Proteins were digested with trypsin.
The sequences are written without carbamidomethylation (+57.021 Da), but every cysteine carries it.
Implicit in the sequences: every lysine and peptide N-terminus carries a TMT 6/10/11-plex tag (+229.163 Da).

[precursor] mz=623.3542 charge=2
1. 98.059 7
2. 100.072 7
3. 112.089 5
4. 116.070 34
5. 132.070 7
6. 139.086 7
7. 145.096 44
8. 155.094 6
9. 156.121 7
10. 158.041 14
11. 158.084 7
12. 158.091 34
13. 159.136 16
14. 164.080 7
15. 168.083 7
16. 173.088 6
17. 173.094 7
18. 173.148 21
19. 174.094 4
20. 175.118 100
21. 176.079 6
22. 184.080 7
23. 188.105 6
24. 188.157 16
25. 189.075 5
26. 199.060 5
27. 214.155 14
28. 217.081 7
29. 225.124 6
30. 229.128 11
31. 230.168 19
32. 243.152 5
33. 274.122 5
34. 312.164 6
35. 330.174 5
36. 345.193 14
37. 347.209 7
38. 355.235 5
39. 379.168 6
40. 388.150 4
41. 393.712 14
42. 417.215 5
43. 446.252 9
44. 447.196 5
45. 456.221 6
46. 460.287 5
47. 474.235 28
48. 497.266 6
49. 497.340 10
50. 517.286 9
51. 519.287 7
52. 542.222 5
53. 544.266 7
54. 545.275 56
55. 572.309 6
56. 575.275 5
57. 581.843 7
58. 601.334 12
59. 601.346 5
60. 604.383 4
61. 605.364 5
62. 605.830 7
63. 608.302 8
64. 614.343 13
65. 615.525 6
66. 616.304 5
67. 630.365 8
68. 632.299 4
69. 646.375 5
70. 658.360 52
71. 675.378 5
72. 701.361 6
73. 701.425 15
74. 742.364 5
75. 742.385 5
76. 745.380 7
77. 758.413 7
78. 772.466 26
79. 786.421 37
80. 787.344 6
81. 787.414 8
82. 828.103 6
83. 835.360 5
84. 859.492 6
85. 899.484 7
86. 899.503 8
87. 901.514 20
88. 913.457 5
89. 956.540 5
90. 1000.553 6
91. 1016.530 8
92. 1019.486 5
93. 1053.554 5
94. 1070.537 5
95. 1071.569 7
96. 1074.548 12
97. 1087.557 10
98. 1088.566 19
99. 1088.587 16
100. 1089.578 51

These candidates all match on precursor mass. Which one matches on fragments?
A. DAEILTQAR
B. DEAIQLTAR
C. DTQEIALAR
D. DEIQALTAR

B, namely DEAIQLTAR. Series b and y, matched ions: 8 for A, 14 for B, 6 for C and 11 for D.

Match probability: 99%
Explained peaks:
175.118	y1
545.275	b3
658.360	b4
786.421	b5
158.091	y1-NH3
474.235	b2
772.466	y7
901.514	y8
230.168	tag ion
701.425	y6
345.193	b1
614.343	precursor-H2O^2
229.128	y2-NH3
517.286	a3
446.252	a2
899.503	b6
630.365	a4
1071.569	b8
347.209	y3
1000.553	b7
456.221	b2-H2O
355.235	int. IQL
460.287	y4
330.174	y3-NH3